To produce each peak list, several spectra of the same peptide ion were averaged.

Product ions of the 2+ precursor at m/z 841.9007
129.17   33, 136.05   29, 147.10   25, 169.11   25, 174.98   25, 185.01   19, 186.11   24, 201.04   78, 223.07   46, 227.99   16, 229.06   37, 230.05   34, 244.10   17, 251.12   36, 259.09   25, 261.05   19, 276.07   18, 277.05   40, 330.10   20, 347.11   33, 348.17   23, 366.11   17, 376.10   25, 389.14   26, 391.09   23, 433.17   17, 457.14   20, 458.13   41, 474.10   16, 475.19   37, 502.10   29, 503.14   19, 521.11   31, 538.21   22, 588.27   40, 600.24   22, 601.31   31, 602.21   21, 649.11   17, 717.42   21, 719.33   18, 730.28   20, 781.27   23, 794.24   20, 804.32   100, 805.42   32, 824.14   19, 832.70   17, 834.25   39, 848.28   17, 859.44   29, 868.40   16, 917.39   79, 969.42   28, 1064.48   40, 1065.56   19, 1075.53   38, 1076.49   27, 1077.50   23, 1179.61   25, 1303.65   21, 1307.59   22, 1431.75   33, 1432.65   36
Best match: VEM(+15.99)ENFISEIQAEK
ID confidence: near certain
PTMs: oxidation on M3 | Elemental formula: C72H115N17O27S | Calculated monoisotopic mass: 1681.7869 Da | Intensity explained: 40% | Cleavages seen: 11 of 13
Fragment matches:
ion	m/z
y1	147.10
y2	276.07
y3	347.11
y4	475.19
y5	588.27
y6	717.42
y7	804.32
y8	917.39
y9	1064.48
y11	1307.59
b2	229.06
b3	376.10
y2-17	259.09
y3-17	330.10
y4-18	457.14
y4-17	458.13
a2	201.04
precursor-18^2	832.70
y7 13C	805.42
y9 13C	1065.56

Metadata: Organism: Zea mays. Ion dissociation was performed by HCD. The fragment scans are low resolution (about ±0.5 m/z).